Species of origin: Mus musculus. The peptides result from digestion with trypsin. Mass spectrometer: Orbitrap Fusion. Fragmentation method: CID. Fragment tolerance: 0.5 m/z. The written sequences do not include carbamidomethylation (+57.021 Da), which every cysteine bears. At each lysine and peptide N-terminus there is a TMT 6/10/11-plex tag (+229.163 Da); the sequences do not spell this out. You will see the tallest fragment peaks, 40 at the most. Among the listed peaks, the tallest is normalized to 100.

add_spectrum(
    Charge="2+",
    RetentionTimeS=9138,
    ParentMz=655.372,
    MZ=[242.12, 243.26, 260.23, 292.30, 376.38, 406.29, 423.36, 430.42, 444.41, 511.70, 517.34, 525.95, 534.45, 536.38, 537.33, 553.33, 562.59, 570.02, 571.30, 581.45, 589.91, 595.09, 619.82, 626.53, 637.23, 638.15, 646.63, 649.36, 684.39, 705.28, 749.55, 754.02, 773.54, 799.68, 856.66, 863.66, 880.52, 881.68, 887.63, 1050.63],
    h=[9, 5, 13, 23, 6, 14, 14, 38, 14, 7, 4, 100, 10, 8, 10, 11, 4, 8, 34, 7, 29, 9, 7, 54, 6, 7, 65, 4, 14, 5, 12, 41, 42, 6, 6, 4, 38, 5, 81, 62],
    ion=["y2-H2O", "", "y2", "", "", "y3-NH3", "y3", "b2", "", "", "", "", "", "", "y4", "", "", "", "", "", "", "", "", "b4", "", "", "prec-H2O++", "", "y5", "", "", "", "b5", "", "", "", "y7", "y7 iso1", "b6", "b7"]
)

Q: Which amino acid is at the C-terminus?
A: Residue: leucine or isoleucine (L/I).

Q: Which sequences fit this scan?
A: {"SIPVFNYQL": "high"}